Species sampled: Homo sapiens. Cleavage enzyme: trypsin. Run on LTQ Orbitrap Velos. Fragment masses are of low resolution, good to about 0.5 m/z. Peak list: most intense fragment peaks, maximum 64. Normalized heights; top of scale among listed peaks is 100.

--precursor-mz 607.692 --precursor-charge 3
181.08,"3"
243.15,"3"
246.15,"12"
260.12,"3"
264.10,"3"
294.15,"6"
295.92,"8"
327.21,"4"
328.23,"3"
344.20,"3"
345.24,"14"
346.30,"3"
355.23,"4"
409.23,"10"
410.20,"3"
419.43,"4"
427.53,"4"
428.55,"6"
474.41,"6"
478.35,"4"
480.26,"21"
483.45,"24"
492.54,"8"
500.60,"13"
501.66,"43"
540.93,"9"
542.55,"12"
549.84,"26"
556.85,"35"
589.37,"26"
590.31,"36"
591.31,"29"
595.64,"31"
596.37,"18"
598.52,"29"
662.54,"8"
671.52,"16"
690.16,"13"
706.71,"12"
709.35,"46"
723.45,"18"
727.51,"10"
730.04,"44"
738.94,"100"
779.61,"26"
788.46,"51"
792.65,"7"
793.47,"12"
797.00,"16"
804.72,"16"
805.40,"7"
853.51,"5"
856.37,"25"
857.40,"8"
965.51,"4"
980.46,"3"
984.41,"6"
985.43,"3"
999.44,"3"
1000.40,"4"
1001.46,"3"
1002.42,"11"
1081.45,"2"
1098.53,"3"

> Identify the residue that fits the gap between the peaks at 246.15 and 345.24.
Delta = 99.09; match: valine (V) (residue mass 99.07).

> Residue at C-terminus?
Arginine, written R.

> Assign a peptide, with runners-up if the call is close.
* LK(+4.03)VPPAINQFTQALDR(+6.02) (99%)

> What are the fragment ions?
y1 = 181.08; y3 = 409.23; y4 = 480.26; y6 = 709.35; y6²⁺ = 355.23; y7 = 856.37; y8 = 984.41; y8²⁺ = 492.54; y9 = 1098.53; y9²⁺ = 549.84; y12²⁺ = 690.16; y13²⁺ = 738.94; y14²⁺ = 788.46; b2 = 246.15; b3 = 345.24; b7 = 723.45; b8²⁺ = 419.43; b9 = 965.51; b9²⁺ = 483.45; b10²⁺ = 556.85; b12²⁺ = 671.52; b13²⁺ = 706.71; y5-H2O = 590.31; y9-H2O²⁺ = 540.93; y13-H2O²⁺ = 730.04; y14-H2O²⁺ = 779.61; b3-H2O = 327.21; b9-H2O²⁺ = 474.41; b11-H2O²⁺ = 598.52; b12-H2O²⁺ = 662.54; y7+i = 857.40; y8+i = 985.43

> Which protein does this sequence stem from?
Large ribosomal subunit protein eL8 (RPL7A, P62424), residues 74 to 89.

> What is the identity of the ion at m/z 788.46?
m/z: 788.46 | Ion: y14²⁺ | Description: the last 14 residues (VPPAINQFTQALDR), charge 2+